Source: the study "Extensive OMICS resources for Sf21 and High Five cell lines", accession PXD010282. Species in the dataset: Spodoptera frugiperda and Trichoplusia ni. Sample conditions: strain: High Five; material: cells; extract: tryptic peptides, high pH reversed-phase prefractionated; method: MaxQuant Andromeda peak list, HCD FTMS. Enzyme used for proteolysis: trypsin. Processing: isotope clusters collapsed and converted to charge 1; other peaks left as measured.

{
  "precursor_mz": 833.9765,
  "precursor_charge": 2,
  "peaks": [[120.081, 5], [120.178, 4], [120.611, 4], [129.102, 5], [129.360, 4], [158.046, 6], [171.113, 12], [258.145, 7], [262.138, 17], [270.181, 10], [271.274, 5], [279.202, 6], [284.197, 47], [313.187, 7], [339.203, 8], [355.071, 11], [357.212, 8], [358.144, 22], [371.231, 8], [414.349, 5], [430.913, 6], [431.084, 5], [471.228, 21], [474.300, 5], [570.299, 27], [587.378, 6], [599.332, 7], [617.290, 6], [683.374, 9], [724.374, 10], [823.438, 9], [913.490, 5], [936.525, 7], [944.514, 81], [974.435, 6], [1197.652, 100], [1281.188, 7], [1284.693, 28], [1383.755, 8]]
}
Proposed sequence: IGIVSPGVPMEIVLN[Deamidated]K 99%
Monoisotopic mass: 1665.9375 Da | Backbone bonds with an ion: 7 of 15 | Protein's organism: Trichoplusia ni | Precursor neutral mass: 1665.938 Da | Residues whose order the peaks leave open: I1-G2, P6-V8, P9-E11, I12-L14, N15-K16
Explained peaks: 1197.652 y11+, 944.514 y8+, 284.197 b3+, 1284.693 y12+, 570.299 PMEIV internal, 358.144 PME internal, 471.228 PMEI internal, 262.138 y2+, 171.113 b2+, 270.181 GIV internal, 683.374 y13-H2O++, 357.212 y3-H2O+, 1383.755 y13+, 599.332 y11++, 587.378 y5+, 129.102 y1-H2O+